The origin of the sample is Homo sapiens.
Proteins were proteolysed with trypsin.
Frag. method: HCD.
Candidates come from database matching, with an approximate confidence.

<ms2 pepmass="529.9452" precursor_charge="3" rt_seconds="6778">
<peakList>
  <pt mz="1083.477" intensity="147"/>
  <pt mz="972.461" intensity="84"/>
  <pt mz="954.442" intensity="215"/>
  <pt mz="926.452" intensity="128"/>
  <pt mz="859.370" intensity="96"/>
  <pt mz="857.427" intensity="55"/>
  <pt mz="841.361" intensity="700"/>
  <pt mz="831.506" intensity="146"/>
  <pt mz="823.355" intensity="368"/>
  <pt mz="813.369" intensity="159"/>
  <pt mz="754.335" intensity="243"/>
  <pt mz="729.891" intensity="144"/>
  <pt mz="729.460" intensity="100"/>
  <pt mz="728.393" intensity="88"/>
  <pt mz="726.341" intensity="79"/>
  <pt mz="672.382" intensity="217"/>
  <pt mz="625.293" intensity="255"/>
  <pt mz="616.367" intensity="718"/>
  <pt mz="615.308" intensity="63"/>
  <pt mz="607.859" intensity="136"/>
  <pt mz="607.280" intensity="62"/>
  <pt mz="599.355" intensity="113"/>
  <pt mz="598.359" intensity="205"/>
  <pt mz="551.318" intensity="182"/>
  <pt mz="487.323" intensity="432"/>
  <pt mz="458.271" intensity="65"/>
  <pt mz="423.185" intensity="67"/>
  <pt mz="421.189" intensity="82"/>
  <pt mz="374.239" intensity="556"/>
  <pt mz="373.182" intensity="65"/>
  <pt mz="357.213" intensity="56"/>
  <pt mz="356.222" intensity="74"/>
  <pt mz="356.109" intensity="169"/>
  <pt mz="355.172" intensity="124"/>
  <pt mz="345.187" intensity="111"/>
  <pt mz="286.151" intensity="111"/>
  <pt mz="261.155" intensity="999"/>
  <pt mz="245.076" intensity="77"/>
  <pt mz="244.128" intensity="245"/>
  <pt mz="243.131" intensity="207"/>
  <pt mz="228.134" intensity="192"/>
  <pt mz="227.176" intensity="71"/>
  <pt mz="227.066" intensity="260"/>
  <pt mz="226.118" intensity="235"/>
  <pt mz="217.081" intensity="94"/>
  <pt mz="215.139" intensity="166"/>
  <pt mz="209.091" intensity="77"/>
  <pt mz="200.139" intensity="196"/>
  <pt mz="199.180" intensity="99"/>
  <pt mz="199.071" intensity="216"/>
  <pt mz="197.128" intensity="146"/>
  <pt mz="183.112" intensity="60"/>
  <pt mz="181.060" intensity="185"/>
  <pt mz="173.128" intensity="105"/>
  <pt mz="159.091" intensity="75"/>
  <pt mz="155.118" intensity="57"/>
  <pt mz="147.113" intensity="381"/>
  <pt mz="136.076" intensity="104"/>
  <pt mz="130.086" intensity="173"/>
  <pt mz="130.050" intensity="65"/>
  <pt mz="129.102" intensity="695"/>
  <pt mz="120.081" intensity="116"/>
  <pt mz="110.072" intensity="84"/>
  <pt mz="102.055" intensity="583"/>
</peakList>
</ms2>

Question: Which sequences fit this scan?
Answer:
  EDELRESIEIINK: 99%

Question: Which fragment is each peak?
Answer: 261.155 -> y2; 616.367 -> y5; 841.361 -> b7-H2O; 129.102 -> y1-H2O; 102.055 -> a1; 374.239 -> y3; 487.323 -> y4; 147.113 -> y1; 227.066 -> b2-H2O; 625.293 -> b5-H2O; 244.128 -> y2-NH3; 754.335 -> b6-H2O; 672.382 -> y11++; 598.359 -> y5-H2O; 200.139 -> int(IN-CO); 228.134 -> int(IN); 551.318 -> y9++; 130.086 -> y1-NH3; 356.109 -> b3-H2O; 729.891 -> y12++; 607.859 -> y10++; 355.172 -> int(RES-H2O); 286.151 -> int(RE); 199.180 -> int(II-CO); 859.370 -> b7; 217.081 -> a2; 972.461 -> b8; 421.189 -> b7-H2O++; 245.076 -> b2; 356.222 -> y6-H2O++; 227.176 -> int(II); 373.182 -> int(RES); 357.213 -> y3-NH3

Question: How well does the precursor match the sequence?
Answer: theoretical_mz=529.9457; error=-0.9 ppm.

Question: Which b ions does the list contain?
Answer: b2, b7 and b8.

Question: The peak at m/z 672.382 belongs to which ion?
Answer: For m/z 672.382, the assignment is y11++: the last 11 residues (ELRESIEIINK), charge 2+.